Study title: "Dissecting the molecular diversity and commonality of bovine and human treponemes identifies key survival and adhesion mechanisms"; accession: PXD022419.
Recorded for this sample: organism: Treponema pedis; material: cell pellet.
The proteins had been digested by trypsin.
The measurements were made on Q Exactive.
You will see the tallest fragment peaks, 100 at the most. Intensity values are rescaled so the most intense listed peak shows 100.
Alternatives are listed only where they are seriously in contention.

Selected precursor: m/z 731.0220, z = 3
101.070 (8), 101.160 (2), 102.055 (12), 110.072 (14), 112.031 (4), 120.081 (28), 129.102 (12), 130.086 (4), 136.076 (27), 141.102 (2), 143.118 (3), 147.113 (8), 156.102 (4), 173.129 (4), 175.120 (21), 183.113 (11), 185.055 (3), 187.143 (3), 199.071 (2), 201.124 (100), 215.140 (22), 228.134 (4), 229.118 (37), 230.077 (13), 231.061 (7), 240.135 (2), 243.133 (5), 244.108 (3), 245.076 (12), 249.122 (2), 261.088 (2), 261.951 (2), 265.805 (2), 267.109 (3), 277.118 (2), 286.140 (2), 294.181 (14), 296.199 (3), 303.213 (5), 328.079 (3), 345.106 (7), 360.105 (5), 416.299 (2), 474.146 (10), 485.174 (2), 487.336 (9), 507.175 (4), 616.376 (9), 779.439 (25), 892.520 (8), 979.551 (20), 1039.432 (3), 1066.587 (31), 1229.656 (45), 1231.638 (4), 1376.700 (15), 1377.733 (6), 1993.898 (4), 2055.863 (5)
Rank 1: DLINDDEFYSSLYEAIKR
P(correct): 99%
Molecular formula: C98H147N23O34
Share of listed intensity explained: 73%
From protein: Outer membrane protein (TPE_0345, S6A2N8)
Residues: 117-134
Measured neutral mass: 2190.044 Da
Order not fixed by the main ion series: D1-L2, I3-E7
Ion assignments: 102.055: E immonium, 120.081: F immonium, 136.076: Y immonium, 175.120: y1, 201.124: a2, 228.134: internal IN, 229.118: b2, 230.077: internal ND, 231.061: internal DD, 245.076: internal DE, 249.122: internal EF-28, 277.118: internal EF, 303.213: y2, 345.106: internal NDD, 360.105: internal DDE, 416.299: y3, 474.146: internal NDDE, 487.336: y4, 507.175: internal DDEF, 616.376: y5, 779.439: y6, 892.520: y7, 979.551: y8, 1066.587: y9, 1229.656: y10, 1376.700: y11